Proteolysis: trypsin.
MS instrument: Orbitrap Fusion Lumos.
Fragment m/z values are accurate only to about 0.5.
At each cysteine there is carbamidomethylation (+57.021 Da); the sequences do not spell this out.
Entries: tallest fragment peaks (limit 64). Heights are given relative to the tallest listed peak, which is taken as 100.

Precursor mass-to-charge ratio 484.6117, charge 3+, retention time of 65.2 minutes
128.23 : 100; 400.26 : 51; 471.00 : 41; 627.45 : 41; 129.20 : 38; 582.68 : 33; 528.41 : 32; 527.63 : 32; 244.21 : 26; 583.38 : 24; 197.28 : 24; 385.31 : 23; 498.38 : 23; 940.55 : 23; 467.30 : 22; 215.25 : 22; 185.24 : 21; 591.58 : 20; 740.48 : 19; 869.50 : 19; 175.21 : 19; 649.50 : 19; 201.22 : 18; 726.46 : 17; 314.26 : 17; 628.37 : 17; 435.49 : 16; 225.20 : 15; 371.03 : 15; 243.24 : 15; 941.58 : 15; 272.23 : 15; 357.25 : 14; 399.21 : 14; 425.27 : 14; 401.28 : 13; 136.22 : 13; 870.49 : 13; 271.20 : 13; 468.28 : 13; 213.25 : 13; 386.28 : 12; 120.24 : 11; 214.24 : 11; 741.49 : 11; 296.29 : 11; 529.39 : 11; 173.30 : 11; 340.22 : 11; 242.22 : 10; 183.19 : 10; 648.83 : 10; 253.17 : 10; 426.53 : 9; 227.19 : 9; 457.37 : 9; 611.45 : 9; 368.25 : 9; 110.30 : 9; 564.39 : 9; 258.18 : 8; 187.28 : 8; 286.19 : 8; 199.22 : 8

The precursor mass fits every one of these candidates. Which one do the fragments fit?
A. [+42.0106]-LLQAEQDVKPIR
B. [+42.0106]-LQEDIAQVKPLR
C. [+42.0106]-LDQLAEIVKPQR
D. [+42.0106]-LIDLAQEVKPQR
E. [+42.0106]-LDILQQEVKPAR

Result: C, [+42.0106]-LDQLAEIVKPQR. b and y ions matched to peaks: 6 for A, 7 for B, 17 for C, 6 for D and 5 for E.

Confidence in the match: fairly confident
Interpreted peaks: 128.23: a1 | 175.21: y1 | 243.24: a2 | 253.17: b2-H2O | 271.20: b2 | 286.19: y2-NH3 | 314.26: y5 2+ or y8 3+ | 371.03: y6 2+ | 399.21: b3 | 400.26: y3 | 401.28: y3 isotope | 435.49: y7 2+ | 471.00: y8 2+ | 527.63: y9 2+ | 528.41: y4 | 529.39: y4 isotope | 583.38: b5 | 591.58: y10 2+ | 627.45: y5 | 628.37: y5 isotope | 648.83: y11 2+ | 740.48: y6 | 741.49: y6 isotope | 869.50: y7 | 870.49: y7 isotope | 940.55: y8 | 941.58: y8 isotope